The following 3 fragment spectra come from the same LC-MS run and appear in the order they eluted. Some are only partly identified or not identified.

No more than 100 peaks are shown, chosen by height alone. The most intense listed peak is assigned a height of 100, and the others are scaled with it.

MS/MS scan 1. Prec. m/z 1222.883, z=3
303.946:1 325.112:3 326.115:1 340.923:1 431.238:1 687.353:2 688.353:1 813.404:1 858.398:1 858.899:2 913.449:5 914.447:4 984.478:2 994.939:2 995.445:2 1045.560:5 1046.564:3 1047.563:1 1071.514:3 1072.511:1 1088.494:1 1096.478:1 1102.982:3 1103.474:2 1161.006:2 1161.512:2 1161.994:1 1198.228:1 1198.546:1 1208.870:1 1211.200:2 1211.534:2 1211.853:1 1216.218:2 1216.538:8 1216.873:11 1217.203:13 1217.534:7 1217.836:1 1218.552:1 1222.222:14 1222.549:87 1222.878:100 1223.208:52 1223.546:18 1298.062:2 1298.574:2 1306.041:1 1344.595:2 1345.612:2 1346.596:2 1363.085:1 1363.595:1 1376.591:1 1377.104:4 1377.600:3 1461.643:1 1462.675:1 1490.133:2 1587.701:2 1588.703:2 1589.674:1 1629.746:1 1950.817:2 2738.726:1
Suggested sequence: GPPRNYQQNYQN[+0.9840]SESGEKNEGSESAPEGQAQQR as its M+1 isotope
Est. probability: 0.60
Lower-ranked matches: GPPRNYQQNYQNSESGEKNEGSESAPEGQAQQR as its M+2 isotope (prob. 0.25)
A deamidated peptide is hard to tell from a heavier isotope of the unmodified one.
Interpreted peaks, assuming the first: 431.238 is y3 | 687.353 is y6 | 688.353 is y6+i | 813.404 is b7 | 858.398 is y16(2+) | 858.899 is y16(2+)+i | 913.449 is y8 | 914.447 is y8+i | 984.478 is y9 | 994.939 is y19(2+) | 995.445 is y19(2+)+i | 1071.514 is y10 | 1072.511 is y10+i | 1102.982 is y21(2+) | 1103.474 is y21(2+)+i | 1216.538 is parent-H2O(3+) | 1216.873 is parent-H2O(3+)+i | 1217.203 is parent-H2O(3+)+2i | 1217.534 is parent-H2O(3+)+3i | 1218.552 is b10 | 1298.062 is b23(2+) | 1298.574 is b23(2+)+i | 1306.041 is y24(2+) | 1344.595 is y13 | 1346.596 is b11 | 1363.085 is y25(2+) | 1363.595 is y25(2+)+i | 1377.104 is b25(2+) | 1377.600 is b25(2+)+i | 1461.643 is b12 | 1490.133 is b27(2+) | 1587.701 is y15 | 1588.703 is y15+i | 1950.817 is b17

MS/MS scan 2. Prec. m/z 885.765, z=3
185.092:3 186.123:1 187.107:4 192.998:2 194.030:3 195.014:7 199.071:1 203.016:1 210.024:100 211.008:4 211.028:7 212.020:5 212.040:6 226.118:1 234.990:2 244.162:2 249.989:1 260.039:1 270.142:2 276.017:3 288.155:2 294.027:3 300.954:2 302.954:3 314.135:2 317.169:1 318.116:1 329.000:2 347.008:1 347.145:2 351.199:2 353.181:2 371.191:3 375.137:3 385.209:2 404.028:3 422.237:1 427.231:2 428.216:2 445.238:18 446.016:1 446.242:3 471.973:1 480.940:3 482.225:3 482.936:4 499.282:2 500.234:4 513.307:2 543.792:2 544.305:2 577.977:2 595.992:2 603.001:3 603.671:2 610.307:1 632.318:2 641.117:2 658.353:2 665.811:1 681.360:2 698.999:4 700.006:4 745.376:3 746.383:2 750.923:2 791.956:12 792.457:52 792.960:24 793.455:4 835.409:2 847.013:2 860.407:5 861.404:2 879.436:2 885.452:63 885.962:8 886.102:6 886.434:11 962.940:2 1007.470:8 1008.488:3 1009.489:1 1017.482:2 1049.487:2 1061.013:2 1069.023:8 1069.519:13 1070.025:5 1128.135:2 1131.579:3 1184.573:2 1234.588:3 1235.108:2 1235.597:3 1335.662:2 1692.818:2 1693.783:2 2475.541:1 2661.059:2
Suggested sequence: SVTTEPSSLKSSDTNIFDSNVPSNK as its M+1 isotope
Est. probability: 0.90
Lower-ranked matches: none in contention
Modified residues: none
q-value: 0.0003
Taxon: Homo sapiens
Interpreted peaks: 187.107 is b2 | 270.142 is b3-H2O | 288.155 is b3 | 371.191 is b4-H2O | 427.231 is y4-H2O | 428.216 is y4-NH3 | 445.238 is y4 | 446.242 is y4+i | 500.234 is b5-H2O | 544.305 is y5 | 658.353 is y6 | 745.376 is y7 | 746.383 is y7+i | 860.407 is y8 | 861.404 is y8+i | 879.436 is parent-H2O(3+) | 1007.470 is y9 | 1069.023 is y20(2+) | 1069.519 is y20(2+)+i | 1070.025 is y20(2+)+2i | 1234.588 is y11 | 1235.597 is y11+i | 1335.662 is y12

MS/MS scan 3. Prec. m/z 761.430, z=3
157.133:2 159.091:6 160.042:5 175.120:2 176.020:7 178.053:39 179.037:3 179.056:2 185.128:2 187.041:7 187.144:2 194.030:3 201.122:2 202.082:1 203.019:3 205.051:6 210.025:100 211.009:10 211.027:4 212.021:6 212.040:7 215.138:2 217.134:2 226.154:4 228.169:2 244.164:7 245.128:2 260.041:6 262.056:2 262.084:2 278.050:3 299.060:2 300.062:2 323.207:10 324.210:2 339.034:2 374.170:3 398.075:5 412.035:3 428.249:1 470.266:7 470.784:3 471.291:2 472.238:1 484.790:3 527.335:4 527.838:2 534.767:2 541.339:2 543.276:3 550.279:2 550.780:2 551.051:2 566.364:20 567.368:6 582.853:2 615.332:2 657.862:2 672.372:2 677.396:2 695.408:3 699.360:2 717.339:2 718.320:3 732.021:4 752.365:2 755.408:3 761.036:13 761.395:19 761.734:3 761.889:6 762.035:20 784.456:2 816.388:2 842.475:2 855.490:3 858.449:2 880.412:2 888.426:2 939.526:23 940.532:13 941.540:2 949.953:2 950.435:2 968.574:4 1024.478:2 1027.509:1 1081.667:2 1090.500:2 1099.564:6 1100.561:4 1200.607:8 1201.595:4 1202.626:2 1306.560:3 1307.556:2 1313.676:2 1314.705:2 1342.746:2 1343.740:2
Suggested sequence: KVEDAKIAILTC[+57.0215]PFEPPKPK as its M+1 isotope
Est. probability: 0.99
Lower-ranked matches: none in contention
Modified residues: carbamidomethylation on C12
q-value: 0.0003
Taxon: Homo sapiens
Interpreted peaks: 226.154 is y2-H2O | 228.169 is b2 | 244.164 is y2 | 323.207 is internal-PPK | 324.210 is internal-PPK+i | 374.170 is internal-PFE | 428.249 is b8(2+) | 470.266 is y8(2+) | 472.238 is b4 | 484.790 is b9(2+) | 541.339 is b10(2+) | 543.276 is b5 | 550.279 is y9(2+) | 550.780 is y9(2+)+i | 566.364 is y5 | 567.368 is y5+i | 582.853 is b11-H2O(2+) | 677.396 is y6-H2O | 695.408 is y6 | 755.408 is parent-NH3(3+) | 784.456 is b7 | 842.475 is y7 | 855.490 is b8 | 858.449 is b15(2+) | 939.526 is y8 | 940.532 is y8+i | 941.540 is y8+2i | 968.574 is b9 | 1081.667 is b10 | 1099.564 is y9 | 1100.561 is y9+i | 1200.607 is y10 | 1313.676 is y11 | 1342.746 is b12 | 1343.740 is b12+i

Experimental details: Species in the dataset: Homo sapiens and Mus musculus. Proteins were digested with trypsin. Tandem mass spectra were obtained on Q Exactive.